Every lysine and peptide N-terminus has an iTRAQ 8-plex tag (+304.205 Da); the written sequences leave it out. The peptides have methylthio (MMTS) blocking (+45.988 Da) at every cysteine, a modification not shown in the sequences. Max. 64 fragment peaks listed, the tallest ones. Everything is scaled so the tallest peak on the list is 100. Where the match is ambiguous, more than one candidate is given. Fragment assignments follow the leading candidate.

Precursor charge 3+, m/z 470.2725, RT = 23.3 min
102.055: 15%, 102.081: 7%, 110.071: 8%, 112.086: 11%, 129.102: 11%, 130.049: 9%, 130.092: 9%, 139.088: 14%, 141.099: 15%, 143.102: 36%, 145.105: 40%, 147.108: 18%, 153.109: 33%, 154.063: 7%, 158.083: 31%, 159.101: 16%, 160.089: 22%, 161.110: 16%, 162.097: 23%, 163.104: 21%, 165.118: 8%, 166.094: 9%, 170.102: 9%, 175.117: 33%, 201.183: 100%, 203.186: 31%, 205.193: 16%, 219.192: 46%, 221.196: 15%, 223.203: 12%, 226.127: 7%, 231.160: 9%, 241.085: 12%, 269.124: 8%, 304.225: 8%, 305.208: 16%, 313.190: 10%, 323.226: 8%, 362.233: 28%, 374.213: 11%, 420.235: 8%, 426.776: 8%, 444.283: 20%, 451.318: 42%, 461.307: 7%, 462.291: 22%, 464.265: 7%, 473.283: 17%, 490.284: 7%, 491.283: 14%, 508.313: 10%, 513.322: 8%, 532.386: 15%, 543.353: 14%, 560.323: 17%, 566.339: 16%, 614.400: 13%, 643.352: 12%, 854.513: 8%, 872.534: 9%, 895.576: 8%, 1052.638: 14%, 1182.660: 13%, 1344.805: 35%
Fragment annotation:
- 112.086: imm. R-17
- 175.117: y1
- 231.160: b1(2+)
- 374.213: y3
- 461.307: b1
- 464.265: p-18(3+)
- 473.283: y4
- 532.386: a2
- 543.353: b2-17
- 560.323: y5
- 614.400: b3-17
- 643.352: y6-64
Peptide candidates: {"RVAAM[+15.9949]SVAQR": "probable"}
Formula: C51[13C]7H105N20[15N]O17S | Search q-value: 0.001 | Protein match: ATP-dependent RNA helicase DHX15 (DHX15, O43143) | Position in protein: 195-204 | Precursor neutral mass: 1407.796 Da | Residues whose order the peaks leave open: V2-M5, A8-Q9

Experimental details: The biological material was derived from Homo sapiens. Sample details: strain: Calu-3; material: cells. The peptides come from proteins digested with trypsin. The instrument was TripleTOF 5600.